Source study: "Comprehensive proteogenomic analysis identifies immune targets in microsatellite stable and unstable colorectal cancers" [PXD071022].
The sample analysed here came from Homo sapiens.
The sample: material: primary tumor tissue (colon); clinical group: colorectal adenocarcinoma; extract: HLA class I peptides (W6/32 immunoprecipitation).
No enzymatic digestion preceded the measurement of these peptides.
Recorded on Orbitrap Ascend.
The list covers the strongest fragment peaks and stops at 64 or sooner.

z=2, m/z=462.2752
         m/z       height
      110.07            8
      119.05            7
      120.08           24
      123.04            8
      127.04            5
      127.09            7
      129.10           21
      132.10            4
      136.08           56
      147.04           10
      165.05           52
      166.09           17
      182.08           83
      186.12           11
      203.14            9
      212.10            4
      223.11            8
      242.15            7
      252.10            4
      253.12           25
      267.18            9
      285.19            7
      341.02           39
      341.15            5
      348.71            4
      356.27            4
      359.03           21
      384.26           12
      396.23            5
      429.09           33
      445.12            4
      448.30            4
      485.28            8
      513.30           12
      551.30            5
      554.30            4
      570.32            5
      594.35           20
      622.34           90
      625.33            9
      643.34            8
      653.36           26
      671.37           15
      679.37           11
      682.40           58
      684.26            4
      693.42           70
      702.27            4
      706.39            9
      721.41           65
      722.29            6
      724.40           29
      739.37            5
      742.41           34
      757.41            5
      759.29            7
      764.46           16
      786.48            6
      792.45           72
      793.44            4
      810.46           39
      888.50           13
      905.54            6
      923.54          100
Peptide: LQSRHVAL, 99%
Monoisotopic mass: 922.5348 Da
Precursor mass error: +1.1 ppm
Bonds covered: 6 of 7
Source protein: NudC domain-containing protein 2 (NUDCD2, Q8WVJ2)
Observed mass: 922.536 Da
Order taken from the database: S3-R4
Annotated peaks: 110.07 is H immonium; 132.10 is y1; 203.14 is y2; 242.15 is b2; 485.28 is b4; 594.35 is a5; 622.34 is b5; 682.40 is y6; 693.42 is a6; 721.41 is b6; 764.46 is a7; 792.45 is b7; 793.44 is y7-NH3; 810.46 is y7; 923.54 is precursor
Likely also present: GKVVEGTAY (2+), giving 182.08 is y1; 186.12 is b2; 253.12 is y2; 285.19 is b3; 384.26 is b4; 513.30 is b5; 570.32 is b6; 671.37 is b7; 742.41 is b8